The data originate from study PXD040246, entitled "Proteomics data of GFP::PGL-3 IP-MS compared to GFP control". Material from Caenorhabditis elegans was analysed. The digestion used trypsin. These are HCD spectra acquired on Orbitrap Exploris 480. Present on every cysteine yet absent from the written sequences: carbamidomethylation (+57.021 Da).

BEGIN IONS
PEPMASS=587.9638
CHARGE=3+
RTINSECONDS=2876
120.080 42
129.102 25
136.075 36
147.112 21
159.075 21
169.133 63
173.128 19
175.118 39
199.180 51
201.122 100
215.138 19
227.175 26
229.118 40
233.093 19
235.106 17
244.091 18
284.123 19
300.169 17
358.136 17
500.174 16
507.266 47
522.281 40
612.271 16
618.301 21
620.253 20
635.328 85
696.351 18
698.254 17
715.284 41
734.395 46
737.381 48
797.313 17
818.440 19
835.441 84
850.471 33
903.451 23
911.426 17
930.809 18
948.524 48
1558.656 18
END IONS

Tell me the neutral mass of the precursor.
(m/z − 1.00728) × 3 = 1760.870 Da.

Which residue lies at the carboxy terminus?
Arginine, written R.

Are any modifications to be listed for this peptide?
No, there is none to report.

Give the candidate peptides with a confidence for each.
DLENNEVITVQNAFR
Certainty: very strong, 99%

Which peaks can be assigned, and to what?
y1 175.118; y4 507.266; y5 635.328; y6 734.395; y7 835.441; y8 948.524; b2 229.118; b6 715.284; y5-NH3 618.301; b6-NH3 698.254; a2 201.122; IT internal 215.138; EN internal 244.091; ENN internal 358.136; Imm-F 120.080

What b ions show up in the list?
b2 and b6.